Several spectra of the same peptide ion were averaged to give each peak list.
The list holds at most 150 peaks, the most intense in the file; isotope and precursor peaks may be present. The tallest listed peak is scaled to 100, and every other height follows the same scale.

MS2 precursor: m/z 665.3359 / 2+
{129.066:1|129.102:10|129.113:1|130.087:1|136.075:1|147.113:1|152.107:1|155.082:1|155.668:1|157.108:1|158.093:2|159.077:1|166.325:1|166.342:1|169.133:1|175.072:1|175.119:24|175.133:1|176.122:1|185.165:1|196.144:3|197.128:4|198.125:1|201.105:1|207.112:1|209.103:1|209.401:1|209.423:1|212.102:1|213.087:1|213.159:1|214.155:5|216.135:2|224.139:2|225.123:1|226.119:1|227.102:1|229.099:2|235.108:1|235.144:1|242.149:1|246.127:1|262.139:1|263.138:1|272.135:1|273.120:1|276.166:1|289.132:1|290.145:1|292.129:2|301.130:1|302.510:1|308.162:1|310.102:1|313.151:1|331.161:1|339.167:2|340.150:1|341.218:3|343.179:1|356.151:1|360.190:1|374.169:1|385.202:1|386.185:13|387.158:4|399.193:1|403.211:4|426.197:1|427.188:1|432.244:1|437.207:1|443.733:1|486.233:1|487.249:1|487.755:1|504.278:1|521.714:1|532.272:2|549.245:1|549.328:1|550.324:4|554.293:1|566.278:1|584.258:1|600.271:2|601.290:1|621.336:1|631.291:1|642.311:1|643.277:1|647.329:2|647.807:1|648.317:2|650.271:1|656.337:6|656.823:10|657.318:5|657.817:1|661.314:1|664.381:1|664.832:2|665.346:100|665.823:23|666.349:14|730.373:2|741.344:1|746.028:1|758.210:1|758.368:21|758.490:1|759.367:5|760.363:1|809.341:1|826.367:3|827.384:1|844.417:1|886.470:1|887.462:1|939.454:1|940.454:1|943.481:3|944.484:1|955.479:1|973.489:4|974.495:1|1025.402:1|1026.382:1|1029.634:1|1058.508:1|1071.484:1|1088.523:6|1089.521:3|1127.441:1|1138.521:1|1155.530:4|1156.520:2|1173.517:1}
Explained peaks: 175.119 [y1 +R], 290.145 [y2 +D], 532.272 [y4 +EL], 661.314 [y5 +E], 331.161 [y5^2], 758.368 [y6 +P], 886.470 [y7 +K], 443.733 [y7^2], 973.489 [y8 +S], 487.249 [y8^2], 1088.523 [y9 +D], 242.149 [b2 +QI], 157.108 [y1-H2O], 158.093 [y1-NH3], 272.135 [y2-H2O], 273.120 [y2-NH3], 741.344 [y6-NH3], 955.479 [y8-H2O], 1071.484 [y9-NH3], 224.139 [b2-H2O], 225.123 [b2-NH3], 339.167 [b3-H2O], 340.150 [b3-NH3], 426.197 [b4-H2O], 427.188 [b4-NH3], 554.293 [b5-H2O], 1138.521 [b10-NH3], 214.155 [a2], 656.337 [precursor-H2O^2], 656.823 [precursor-NH3^2], 198.125 [internal SK-H2O], 216.135 [internal SK], 227.102 [internal PE], 584.258 [internal PEELD], 129.113 [Imm-R], 176.122 [y1 isotope], 487.755 [y8^2 isotope], 657.318 [precursor-NH3^2 isotope], 657.817 [precursor-NH3^2 2nd isotope], 759.367 [y6 isotope], 760.363 [y6 2nd isotope], 887.462 [y7 isotope], 974.495 [y8 isotope], 1089.521 [y9 isotope]
Best hit: QIDSKPEELDR (almost certain)
Mods: none
Elemental formula: C55H92N16O22
Bond coverage: 8 of 10

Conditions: Sample: Escherichia coli. Fragment ions were generated by HCD.